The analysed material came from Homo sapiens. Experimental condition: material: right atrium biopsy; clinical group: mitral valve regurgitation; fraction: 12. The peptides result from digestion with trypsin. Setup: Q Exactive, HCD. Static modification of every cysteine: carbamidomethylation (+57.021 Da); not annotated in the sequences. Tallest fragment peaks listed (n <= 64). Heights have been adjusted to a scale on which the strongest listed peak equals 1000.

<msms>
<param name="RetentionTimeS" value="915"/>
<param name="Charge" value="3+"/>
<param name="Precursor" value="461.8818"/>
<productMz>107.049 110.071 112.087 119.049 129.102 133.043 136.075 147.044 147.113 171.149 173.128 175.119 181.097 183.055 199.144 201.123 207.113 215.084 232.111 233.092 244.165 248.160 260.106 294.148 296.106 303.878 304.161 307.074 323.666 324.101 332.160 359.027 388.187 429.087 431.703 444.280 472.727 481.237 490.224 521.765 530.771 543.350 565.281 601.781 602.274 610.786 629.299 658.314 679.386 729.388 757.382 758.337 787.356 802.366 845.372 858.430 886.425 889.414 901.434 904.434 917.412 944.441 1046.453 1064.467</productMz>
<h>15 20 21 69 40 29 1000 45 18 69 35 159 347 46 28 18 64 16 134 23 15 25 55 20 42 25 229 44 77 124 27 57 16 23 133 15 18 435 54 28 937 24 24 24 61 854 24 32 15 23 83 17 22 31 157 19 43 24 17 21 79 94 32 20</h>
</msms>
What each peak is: 175.119 (y1), 304.161 (y2), 490.224 (y4), 323.666 (y5(2+)), 388.187 (y6(2+)), 431.703 (y7(2+)), 481.237 (y8(2+)), 530.771 (y9(2+)), 610.786 (y10(2+)), 324.101 (b2), 629.299 (y5-NH3), 758.337 (y6-NH3), 845.372 (y7-NH3), 944.441 (y8-NH3), 472.727 (y8-NH3(2+)), 521.765 (y9-H2O(2+)), 601.781 (y10-H2O(2+)), 602.274 (y10-NH3(2+)), 296.106 (a2), 171.149 (int(VV-CO)), 199.144 (int(VV)), 232.111 (int(CV-CO)), 260.106 (int(CV)), 112.087 (imm(R-NH3)), 133.043 (imm(C(cam))), 136.075 (imm(Y))
Proposed peptides: {"YCVVSERGEER": "near certain, 99%"}
Mass error: -0.9 ppm
Explained intensity: 76%
Taxon: Homo sapiens